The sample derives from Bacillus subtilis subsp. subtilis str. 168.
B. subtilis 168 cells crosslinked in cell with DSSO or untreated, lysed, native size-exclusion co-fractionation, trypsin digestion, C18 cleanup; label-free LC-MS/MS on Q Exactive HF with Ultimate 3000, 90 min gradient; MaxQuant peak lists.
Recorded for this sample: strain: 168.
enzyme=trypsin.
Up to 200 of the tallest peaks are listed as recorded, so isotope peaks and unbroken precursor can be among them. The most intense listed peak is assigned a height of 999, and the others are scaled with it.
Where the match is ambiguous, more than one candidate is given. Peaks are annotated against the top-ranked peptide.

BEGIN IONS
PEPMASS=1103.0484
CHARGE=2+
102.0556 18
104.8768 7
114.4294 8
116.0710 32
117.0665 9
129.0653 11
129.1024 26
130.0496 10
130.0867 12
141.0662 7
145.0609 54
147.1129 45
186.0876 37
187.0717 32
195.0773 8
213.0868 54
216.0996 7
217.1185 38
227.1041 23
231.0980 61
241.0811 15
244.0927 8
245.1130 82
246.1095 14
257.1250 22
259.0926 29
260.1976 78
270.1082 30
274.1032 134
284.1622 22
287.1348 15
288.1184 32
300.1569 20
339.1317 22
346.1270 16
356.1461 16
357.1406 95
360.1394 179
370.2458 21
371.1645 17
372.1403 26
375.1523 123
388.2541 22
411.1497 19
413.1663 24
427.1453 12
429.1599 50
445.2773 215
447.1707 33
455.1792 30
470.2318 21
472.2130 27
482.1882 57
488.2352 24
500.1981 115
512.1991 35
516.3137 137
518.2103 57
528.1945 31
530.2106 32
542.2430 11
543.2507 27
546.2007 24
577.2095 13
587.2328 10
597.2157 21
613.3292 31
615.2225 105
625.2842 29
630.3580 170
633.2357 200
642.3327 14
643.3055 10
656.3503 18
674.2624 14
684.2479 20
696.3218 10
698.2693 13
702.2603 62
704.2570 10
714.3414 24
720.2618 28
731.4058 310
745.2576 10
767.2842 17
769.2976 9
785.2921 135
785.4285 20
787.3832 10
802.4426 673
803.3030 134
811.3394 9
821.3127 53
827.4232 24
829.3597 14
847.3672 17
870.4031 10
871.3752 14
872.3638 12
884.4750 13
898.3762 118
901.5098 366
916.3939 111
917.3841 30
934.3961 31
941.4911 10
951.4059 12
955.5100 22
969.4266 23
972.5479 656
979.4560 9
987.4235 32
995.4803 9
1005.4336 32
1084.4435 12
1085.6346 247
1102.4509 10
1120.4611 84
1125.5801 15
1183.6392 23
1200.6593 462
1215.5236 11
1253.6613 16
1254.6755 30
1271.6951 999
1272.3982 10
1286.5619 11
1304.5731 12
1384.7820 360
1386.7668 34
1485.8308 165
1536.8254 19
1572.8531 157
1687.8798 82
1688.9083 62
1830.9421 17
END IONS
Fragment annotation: 102.0556 (imm E); 117.0665 (a2); 129.0653 (int AG); 129.1024 (y1-H2O); 130.0867 (y1-NH3); 145.0609 (b2); 147.1129 (y1); 186.0876 (int NA); 187.0717 (int GE); 213.0868 (int ET-H2O); 216.0996 (int TN); 217.1185 (int TE[Methyl]-CO); 227.1041 (int TE[Methyl]-H2O); 231.0980 (int ET); 241.0811 (int E[Methyl]D-H2O); 245.1130 (int TE[Methyl]); 246.1095 (a3); 257.1250 (int AGQ); 259.0926 (int E[Methyl]D); 260.1976 (y2); 270.1082 (int GET-H2O); 274.1032 (b3); 287.1348 (int ATN); 288.1184 (int GET); 300.1569 (int IAD); 346.1270 (int E[Methyl]DS); 357.1406 (b4-H2O); 360.1394 (int TE[Methyl]D); 370.2458 (y3-H2O); 371.1645 (int NAGQ); 375.1523 (b4); 388.2541 (y3); 445.2773 (y4); 447.1707 (int TE[Methyl]DS); 500.1981 (b5-H2O); 516.3137 (y5); 518.2103 (b5); 613.3292 (y6-NH3); 615.2225 (b6-H2O); 630.3580 (y6); 633.2357 (b6); 702.2603 (b7-H2O); 720.2618 (b7); 731.4058 (y7); 802.4426 (y8); 803.3030 (b8-H2O); 821.3127 (b8); 884.4750 (y9-NH3); 901.5098 (y9); 916.3939 (b9-H2O); 934.3961 (b9); 955.5100 (y10-NH3); 972.5479 (y10); 987.4235 (b10-H2O); 1005.4336 (b10); 1085.6346 (y11); 1120.4611 (b11); 1183.6392 (y12-NH3); 1200.6593 (y12); 1254.6755 (y13-NH3); 1271.6951 (y13); 1286.5619 (b13-H2O); 1304.5731 (b13); 1384.7820 (y14); 1485.8308 (y15); 1572.8531 (y16); 1687.8798 (y17); 1830.9421 (y18)
Suggested sequence: SGETE[Methyl]DSTIADIAVATNAGQIK, probability 90%
Modifications: methylation on E5 | Elemental formula: C91H153N25O38 | Monoisotopic mass: 2204.0808 Da | Error: +0.6 ppm | Intensity explained: 84% | Bond coverage: 20 of 21 | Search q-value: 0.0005 | From protein: Enolase (eno, P37869) | Position in protein: 369-390 | Precursor neutral mass: 2204.082 Da | Order not shown by the fragments: S1-G2